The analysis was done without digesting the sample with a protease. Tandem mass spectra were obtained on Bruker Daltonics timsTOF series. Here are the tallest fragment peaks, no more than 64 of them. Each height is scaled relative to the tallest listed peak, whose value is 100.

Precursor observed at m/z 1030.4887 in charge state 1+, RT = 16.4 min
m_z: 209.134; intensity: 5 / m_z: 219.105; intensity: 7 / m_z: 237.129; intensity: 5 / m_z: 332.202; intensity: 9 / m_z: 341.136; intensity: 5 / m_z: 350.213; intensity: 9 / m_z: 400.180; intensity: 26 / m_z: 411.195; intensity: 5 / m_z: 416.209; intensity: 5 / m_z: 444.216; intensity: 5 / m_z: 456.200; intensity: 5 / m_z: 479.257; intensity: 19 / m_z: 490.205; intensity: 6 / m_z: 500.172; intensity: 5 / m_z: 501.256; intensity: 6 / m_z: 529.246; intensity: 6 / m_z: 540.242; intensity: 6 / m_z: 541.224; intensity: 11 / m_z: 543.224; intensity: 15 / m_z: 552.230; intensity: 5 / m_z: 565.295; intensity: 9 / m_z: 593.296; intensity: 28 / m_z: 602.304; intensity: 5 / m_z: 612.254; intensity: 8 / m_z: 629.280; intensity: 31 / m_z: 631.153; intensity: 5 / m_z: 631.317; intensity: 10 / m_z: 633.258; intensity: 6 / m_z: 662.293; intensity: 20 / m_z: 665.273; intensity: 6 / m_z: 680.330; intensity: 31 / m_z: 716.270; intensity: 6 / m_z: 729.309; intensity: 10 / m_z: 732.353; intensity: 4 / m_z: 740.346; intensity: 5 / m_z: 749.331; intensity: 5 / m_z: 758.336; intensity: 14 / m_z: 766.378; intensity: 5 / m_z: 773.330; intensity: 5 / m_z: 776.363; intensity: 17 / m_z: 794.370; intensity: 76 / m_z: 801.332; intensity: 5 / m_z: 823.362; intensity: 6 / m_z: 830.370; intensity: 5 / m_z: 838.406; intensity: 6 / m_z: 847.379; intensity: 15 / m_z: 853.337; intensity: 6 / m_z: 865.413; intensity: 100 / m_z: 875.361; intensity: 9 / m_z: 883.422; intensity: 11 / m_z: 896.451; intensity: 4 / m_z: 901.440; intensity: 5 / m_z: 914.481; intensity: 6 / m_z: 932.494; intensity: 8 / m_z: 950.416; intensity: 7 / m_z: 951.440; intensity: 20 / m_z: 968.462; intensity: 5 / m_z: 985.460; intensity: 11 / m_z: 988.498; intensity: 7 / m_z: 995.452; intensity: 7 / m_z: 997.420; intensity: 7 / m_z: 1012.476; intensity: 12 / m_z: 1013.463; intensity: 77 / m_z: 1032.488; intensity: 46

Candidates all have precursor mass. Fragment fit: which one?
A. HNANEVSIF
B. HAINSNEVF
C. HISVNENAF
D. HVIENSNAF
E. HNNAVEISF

Choose D, HVIENSNAF.

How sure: 0.99
Fragment matches: 552.230 y5 | 237.129 b2 | 350.213 b3 | 479.257 b4 | 593.296 b5 | 680.330 b6 | 794.370 b7 | 865.413 b8 | 776.363 b7-H2O | 847.379 b8-H2O | 209.134 a2 | 565.295 a5 | 766.378 a7 | 1012.476 prec-H2O | 1013.463 prec-NH3